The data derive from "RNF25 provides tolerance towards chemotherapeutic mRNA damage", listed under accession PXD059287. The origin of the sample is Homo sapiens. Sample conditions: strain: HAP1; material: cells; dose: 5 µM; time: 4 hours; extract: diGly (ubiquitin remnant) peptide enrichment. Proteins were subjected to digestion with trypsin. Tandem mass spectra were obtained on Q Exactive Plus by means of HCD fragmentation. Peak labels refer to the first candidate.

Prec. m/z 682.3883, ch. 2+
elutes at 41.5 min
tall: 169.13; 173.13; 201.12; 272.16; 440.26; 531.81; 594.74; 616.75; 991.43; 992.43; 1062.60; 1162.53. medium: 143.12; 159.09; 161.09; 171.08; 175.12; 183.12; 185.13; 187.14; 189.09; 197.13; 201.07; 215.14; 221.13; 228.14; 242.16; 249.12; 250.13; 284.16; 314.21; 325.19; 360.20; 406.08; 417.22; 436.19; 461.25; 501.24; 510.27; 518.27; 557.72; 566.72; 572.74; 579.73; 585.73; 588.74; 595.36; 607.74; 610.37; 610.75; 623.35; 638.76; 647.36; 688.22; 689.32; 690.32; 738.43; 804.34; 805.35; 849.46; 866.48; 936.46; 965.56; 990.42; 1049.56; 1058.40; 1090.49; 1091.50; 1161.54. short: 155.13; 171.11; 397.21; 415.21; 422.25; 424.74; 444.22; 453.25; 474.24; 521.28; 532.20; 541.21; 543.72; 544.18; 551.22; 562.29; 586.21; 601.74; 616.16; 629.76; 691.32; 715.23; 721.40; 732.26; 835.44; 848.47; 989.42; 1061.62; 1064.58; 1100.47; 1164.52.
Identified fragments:
y1: 155.13
y2: 242.16
y4: 440.26
y6: 610.37
y7: 738.43
y8: 866.48
y9: 965.56
y10: 1062.60
y10^2+: 531.81
b2: 189.09
y4-H2O: 422.25
y7-NH3: 721.40
y8-H2O: 848.47
y8-NH3: 849.46
y8-H2O^2+: 424.74
b2-H2O: 171.08
b3-H2O: 284.16
a2: 161.09
PVQ internal: 325.19
PVQQ internal: 453.25
PVQQG internal: 510.27
PVQQGL internal: 623.35
Candidate: STIPVQQGLPTSK(+8) (prob. 99%)
PTMs: a heavy SILAC label on K13
Molecular formula: C53[13C]6H102N14[15N]2O20
Mass error: +1.6 ppm
Share of listed intensity explained: 29%
Organism: Homo sapiens
Order not shown by the fragments: S1-T2, G8-L9, P10-T11